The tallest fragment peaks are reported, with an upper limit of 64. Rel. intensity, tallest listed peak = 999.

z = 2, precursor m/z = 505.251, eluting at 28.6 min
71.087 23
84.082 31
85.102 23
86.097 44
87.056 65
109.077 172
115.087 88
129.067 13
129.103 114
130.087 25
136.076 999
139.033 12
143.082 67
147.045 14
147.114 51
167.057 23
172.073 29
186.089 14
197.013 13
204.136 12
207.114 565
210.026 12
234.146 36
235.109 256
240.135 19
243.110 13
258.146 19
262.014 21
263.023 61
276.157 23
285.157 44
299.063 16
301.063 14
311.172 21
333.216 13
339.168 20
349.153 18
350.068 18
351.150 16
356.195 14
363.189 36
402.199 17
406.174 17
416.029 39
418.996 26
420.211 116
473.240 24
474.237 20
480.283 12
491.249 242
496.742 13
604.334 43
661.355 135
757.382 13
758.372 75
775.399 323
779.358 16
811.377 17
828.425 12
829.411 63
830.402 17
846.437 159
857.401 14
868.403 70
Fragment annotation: 147.11 is y1, 276.16 is y2, 363.19 is y3, 420.21 is y4, 491.25 is y5, 604.33 is y6, 661.36 is y7, 775.40 is y8, 846.44 is y9, 235.11 is b2, 349.15 is b3, 406.17 is b4, 129.10 is y1-H2O, 130.09 is y1-NH3, 258.15 is y2-H2O, 402.20 is y4-H2O, 473.24 is y5-H2O, 757.38 is y8-H2O, 758.37 is y8-NH3, 828.43 is y9-H2O, 829.41 is y9-NH3, 207.11 is a2, 496.74 is prec-NH3^2+, 129.07 is int AG, 172.07 is int NG, 186.09 is int AN, 243.11 is int ANG, 285.16 is int NGI, 356.20 is int ANGI, 84.08 is imm(K-NH3), 86.10 is imm(L/I), 87.06 is imm(N), 136.08 is imm(Y)
Peptide candidates:
- YANGIAGSEK (high, 99%)
Modified residues: none
Explained intensity: 79%
Backbone bonds with an ion: 9 of 9
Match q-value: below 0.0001
Neutral mass: 1008.487 Da
Probably co-isolated: AAGGNC[Carbamidomethyl]FVSK/2 at m/z 505.74, with 143.08 is b2, 234.15 is y2, 333.22 is y3, 480.28 is y4, 811.38 is y7, 868.40 is y8

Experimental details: The sample was digested using trypsin. What were the spectra measured on? Q Exactive.